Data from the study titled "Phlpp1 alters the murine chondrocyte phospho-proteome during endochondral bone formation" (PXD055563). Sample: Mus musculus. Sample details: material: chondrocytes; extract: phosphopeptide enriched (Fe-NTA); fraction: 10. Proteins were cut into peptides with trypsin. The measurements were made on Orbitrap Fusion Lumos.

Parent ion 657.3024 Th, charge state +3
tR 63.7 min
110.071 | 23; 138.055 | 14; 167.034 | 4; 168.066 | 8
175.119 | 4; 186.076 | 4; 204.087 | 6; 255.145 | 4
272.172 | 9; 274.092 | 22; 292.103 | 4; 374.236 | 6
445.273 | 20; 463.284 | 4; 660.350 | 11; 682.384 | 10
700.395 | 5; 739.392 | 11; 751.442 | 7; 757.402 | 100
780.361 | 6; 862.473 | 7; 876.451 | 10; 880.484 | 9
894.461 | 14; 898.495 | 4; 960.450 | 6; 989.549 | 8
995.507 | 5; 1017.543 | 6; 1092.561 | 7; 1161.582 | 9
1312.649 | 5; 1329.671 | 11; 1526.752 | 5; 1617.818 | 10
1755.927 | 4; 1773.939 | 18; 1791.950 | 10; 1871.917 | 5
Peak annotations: {"y1 +R": 175.12, "y2 +P": 272.17, "y6": 660.35, "y7 +P": 757.40, "y8 +H": 894.46, "y9 +T": 995.51, "y10 +P": 1092.56, "y2-NH3": 255.15, "y7-H2O": 739.39, "y8-H2O": 876.45, "y11-H3PO4": 1161.58, "y13-H3PO4": 1329.67, "b2-H3PO4": 445.27, "b5-H3PO4": 780.36, "Imm-H": 110.07}
First choice: (tmtpro)-S(ph)APAS(ph)PTHPGLMSPR, near certain, 98%
Modifications: a TMTpro tag on the N-terminus, phosphorylation on S1 and phosphorylation on S5
Monoisotopic mass: 1968.8855 Da
Precursor mass error: -0.0 ppm
Backbone bonds with an ion: 7 of 14
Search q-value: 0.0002
Source protein: Forkhead box protein K1 (Foxk1, P42128)
Residues: 402-416
Residues whose order the peaks leave open: S1-S5, G10-S13